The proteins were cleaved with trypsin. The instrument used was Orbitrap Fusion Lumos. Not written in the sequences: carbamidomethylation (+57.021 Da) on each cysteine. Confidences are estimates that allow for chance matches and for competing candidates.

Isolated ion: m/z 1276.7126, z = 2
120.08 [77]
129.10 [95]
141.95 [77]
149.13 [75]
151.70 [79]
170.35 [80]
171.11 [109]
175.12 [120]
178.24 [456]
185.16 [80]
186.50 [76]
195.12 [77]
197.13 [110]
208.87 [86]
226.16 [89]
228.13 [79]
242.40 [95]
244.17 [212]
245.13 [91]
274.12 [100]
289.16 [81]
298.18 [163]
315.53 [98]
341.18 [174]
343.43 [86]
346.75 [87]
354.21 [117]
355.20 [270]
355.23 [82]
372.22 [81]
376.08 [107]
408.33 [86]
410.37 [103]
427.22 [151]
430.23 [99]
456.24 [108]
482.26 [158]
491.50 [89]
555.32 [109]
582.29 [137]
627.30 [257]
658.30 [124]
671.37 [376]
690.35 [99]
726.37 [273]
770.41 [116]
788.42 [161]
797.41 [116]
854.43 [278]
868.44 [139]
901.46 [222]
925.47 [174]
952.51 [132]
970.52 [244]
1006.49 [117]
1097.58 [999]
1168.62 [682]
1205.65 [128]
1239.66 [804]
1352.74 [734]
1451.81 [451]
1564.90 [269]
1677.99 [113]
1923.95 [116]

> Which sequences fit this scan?
- AVSTLTNTSLLVIAAPVTEAEVQPK (0.99)

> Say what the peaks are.
244.17 y2; 372.22 y3; 671.37 y6; 901.46 y8; 1097.58 y10; 1168.62 y11; 1239.66 y12; 1352.74 y13; 1451.81 y14; 1564.90 y15; 1677.99 y16; 171.11 b2; 788.42 b8; 129.10 y1-H2O; 226.16 y2-H2O; 354.21 y3-H2O; 355.20 y3-NH3; 341.18 b4-H2O; 555.32 b6-H2O; 770.41 b8-H2O; 970.52 b10-H2O; 197.13 internal PV; 228.13 internal VQ; 298.18 internal PVT; 355.23 internal VIAA; 427.22 internal PVTE; 430.23 internal TLTN; 627.30 internal PVTEAE

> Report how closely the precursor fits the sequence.
Compared with the calculated m/z (1276.7127), the error amounts to -0.1 ppm.